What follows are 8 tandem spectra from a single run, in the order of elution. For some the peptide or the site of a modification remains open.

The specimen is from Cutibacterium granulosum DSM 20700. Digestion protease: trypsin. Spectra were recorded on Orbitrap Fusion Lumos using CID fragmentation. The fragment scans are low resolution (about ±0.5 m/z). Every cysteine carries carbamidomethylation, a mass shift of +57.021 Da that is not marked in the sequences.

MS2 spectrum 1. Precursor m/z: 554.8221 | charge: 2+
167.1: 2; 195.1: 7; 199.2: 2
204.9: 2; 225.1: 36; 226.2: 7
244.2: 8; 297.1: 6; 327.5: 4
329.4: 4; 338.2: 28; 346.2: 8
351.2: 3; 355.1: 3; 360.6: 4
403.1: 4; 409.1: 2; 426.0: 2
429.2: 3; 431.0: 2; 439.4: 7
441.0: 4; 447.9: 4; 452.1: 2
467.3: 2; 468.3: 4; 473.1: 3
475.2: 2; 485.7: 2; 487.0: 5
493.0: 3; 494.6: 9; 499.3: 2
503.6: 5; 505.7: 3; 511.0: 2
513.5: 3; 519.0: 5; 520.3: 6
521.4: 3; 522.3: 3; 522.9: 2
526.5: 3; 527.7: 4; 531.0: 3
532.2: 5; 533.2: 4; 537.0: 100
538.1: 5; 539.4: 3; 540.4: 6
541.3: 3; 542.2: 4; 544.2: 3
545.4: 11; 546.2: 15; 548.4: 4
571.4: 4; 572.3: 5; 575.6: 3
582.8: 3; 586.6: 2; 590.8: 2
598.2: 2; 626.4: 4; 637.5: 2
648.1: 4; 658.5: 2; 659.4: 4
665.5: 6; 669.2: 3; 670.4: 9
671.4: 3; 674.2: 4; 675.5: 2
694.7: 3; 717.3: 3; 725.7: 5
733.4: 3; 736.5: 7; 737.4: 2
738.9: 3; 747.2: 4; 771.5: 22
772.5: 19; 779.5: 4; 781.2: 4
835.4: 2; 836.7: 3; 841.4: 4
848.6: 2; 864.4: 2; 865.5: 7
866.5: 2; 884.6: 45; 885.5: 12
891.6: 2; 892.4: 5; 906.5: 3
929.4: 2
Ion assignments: nothing assigned
Suggested sequence: unknown

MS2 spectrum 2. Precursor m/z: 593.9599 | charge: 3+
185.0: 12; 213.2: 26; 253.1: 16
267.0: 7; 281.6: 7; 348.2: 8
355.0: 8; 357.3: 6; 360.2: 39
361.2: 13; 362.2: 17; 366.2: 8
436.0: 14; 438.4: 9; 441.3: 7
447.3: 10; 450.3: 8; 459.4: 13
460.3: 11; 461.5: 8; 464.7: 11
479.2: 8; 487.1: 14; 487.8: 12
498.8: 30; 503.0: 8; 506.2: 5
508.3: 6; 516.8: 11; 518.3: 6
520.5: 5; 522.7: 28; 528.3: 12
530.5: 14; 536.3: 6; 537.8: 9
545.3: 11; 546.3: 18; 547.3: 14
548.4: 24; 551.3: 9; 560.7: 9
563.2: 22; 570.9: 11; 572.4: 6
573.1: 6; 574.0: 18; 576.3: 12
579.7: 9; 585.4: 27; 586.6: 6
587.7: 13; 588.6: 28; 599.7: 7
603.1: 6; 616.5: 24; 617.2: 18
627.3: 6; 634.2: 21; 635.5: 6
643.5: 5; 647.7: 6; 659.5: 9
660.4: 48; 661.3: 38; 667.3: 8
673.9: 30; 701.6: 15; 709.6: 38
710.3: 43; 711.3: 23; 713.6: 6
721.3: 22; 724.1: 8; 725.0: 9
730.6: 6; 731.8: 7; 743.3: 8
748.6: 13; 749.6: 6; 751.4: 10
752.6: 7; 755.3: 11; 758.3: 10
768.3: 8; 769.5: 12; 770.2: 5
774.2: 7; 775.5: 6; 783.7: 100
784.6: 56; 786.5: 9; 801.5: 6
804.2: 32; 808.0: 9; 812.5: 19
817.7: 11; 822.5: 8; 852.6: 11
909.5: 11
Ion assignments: [(563.2, "y(5)"), (634.2, "y(6) +A"), (721.3, "y(7) +S"), (909.5, "y(9) +GM"), (576.3, "y(11)^2+ +EL"), (758.3, "b(7)"), (464.7, "b(9)^2+ +LG"), (530.5, "b(10)^2+ +M"), (574.0, "b(11)^2+ +S")]
Suggested sequence: SRGNTIELGMSADETAK [probable]
Elemental formula: C71H122N22O29S
Error: +6.2 ppm
Stretches of unproven order: S1-I6, D13-K17

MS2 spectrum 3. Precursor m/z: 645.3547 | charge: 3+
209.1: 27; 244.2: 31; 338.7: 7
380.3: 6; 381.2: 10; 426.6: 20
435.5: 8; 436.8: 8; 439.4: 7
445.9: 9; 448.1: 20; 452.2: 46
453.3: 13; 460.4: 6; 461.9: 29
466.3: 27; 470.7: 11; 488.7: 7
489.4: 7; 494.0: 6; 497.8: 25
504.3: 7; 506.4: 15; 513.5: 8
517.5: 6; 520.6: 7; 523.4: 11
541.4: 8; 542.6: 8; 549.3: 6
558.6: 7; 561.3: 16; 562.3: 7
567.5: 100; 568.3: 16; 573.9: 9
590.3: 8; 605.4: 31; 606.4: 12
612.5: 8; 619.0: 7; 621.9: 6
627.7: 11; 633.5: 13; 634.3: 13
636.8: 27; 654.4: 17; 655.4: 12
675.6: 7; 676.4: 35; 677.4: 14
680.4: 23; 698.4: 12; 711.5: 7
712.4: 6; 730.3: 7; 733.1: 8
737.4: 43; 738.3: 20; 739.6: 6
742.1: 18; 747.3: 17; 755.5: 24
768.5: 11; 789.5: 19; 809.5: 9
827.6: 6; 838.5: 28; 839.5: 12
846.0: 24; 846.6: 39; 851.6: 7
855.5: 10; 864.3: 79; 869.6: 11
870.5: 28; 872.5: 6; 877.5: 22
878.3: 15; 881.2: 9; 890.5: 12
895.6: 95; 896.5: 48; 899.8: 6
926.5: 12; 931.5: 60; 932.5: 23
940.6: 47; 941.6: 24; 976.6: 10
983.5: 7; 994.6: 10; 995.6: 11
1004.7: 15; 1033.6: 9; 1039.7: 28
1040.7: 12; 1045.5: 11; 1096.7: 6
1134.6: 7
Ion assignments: nothing assigned
Suggested sequence: not identified

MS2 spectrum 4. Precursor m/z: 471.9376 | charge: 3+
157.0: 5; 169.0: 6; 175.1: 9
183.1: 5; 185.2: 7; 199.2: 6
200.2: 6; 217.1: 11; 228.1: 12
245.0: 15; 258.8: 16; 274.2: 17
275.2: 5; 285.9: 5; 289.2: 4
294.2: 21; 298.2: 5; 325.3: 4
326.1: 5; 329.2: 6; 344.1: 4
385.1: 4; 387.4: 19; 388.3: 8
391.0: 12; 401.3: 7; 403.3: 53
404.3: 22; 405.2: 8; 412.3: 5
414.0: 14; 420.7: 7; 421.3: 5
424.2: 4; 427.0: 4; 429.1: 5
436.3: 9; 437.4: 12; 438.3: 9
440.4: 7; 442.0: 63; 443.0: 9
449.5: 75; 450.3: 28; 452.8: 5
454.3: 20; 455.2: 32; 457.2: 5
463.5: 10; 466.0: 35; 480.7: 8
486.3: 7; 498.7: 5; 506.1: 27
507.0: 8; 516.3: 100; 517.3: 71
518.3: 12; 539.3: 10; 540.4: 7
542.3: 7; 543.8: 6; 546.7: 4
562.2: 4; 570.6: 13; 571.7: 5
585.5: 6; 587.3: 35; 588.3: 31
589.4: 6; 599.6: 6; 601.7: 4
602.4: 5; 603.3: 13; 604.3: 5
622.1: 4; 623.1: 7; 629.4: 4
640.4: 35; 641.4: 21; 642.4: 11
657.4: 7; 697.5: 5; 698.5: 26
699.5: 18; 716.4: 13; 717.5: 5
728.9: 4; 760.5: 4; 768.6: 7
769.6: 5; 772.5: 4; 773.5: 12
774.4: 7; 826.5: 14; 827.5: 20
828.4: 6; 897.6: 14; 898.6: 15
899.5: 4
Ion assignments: nothing assigned
Suggested sequence: no peptide assigned

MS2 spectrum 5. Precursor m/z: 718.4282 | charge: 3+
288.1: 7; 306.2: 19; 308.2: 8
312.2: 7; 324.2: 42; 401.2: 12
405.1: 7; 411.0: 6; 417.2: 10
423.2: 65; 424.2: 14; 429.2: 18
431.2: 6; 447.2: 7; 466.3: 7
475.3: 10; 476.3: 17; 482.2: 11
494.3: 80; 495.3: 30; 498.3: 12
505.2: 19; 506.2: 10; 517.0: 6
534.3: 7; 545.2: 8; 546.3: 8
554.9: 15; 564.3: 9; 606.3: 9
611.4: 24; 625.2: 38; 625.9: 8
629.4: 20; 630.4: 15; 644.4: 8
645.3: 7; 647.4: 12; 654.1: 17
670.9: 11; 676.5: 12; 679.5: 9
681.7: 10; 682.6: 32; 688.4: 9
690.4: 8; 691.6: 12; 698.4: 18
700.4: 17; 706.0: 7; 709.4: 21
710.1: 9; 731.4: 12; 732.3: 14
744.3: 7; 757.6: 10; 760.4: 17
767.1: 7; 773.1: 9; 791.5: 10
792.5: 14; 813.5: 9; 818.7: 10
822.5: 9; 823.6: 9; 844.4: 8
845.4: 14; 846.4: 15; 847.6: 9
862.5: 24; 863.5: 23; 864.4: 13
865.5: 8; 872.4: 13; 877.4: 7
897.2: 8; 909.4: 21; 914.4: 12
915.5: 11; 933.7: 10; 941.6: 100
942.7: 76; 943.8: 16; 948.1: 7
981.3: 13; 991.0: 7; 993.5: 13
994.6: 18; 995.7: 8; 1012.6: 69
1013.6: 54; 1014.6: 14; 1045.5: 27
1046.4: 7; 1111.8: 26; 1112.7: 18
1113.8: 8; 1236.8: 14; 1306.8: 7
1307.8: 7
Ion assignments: nothing assigned
Suggested sequence: unknown

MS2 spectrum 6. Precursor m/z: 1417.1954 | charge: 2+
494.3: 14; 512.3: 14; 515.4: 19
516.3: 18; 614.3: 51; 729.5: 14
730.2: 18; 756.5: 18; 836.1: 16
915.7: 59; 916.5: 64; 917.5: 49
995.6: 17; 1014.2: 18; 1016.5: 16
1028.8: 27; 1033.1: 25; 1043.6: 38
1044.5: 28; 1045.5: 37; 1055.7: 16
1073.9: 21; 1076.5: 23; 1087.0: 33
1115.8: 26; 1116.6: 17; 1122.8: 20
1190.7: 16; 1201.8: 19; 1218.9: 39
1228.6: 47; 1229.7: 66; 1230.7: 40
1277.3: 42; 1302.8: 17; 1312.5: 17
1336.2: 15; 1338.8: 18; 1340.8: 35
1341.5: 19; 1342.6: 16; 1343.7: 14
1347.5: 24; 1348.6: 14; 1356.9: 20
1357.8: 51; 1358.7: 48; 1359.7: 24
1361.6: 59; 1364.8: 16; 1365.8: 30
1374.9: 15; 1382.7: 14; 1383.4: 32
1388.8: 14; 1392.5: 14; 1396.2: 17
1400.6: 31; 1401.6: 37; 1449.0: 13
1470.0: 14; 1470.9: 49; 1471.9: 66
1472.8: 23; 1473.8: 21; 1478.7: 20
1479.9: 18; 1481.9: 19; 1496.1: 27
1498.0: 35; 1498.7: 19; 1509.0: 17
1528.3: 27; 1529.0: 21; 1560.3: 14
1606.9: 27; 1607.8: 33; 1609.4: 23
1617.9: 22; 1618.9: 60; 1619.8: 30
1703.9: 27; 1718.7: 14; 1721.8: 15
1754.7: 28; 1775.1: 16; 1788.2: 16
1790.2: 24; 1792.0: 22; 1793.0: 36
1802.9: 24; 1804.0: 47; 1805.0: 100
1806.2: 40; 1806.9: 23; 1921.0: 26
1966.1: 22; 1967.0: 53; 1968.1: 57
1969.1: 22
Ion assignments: [(515.4, "y(5)"), (614.3, "y(6) +V"), (729.5, "y(7) +D"), (915.7, "y(9) +GE"), (1043.6, "y(10) +Q"), (1228.6, "y(12) +NA"), (1356.9, "y(13) +Q"), (1470.0, "y(14) +L"), (1802.9, "y(17) +GEF"), (1966.1, "y(18) +Y"), (512.3, "b(6)"), (1364.8, "b(13)"), (1338.8, "y(13)-H2O"), (494.3, "b(6)-H2O"), (1347.5, "b(13)-NH3"), (1044.5, "y(10) 13C"), (1348.6, "b(13)-NH3 13C")]
Suggested sequence: NPATGANELYGEFLQNAQGEDVVAGIR [probable]
Elemental formula: C122H189N35O43
Error: +3.0 ppm
Stretches of unproven order: N1-A6, N7-L9, G11-F13, N16-A17, G19-E20, V23-R27

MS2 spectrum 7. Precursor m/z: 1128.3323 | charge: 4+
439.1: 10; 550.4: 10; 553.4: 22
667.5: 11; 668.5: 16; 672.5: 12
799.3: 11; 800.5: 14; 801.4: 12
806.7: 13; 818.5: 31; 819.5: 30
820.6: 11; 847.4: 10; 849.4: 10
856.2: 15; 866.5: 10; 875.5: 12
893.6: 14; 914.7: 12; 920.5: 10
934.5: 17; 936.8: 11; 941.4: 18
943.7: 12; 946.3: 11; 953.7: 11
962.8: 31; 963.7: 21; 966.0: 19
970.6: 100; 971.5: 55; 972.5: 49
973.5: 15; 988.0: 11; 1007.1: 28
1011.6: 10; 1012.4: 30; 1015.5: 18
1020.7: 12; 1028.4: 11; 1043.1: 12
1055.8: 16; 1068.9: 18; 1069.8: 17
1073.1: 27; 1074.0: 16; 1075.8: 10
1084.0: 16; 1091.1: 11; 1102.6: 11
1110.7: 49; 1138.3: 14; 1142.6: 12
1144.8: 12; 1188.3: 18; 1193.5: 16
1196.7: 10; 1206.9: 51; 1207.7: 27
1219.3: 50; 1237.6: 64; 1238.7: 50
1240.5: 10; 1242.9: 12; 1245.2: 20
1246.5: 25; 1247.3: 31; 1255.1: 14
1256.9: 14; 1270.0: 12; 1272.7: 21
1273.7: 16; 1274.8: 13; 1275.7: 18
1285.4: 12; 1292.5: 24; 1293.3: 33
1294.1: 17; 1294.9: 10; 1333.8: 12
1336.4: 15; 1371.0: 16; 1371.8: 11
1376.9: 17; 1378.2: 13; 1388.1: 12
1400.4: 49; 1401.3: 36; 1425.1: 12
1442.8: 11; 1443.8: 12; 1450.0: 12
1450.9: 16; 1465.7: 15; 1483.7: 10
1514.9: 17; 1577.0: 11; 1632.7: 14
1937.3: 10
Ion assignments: nothing assigned
Suggested sequence: unidentified

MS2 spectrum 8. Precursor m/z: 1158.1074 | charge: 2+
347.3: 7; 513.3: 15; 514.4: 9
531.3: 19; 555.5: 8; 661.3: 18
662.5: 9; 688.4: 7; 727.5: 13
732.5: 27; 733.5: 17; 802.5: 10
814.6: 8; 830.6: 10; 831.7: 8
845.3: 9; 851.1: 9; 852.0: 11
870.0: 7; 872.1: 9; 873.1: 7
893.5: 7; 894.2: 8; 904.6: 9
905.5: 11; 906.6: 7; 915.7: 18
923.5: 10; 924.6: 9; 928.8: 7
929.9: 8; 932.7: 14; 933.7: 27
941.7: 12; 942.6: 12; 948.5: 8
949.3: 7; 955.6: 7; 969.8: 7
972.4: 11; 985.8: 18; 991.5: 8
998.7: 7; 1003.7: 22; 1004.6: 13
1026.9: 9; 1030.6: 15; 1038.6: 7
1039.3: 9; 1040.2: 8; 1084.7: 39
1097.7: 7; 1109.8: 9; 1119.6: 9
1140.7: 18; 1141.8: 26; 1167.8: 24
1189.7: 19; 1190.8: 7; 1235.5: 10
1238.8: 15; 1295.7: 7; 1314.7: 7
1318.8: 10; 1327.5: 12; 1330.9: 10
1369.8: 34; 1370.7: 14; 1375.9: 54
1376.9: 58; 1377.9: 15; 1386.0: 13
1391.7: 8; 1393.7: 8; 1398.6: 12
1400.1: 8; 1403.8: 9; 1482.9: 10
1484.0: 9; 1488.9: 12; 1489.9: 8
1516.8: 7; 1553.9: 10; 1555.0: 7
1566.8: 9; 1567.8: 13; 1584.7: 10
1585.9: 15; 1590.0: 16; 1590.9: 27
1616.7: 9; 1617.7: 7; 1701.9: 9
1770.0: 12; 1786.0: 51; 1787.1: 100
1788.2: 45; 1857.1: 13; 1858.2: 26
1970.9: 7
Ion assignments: nothing assigned
Suggested sequence: not identified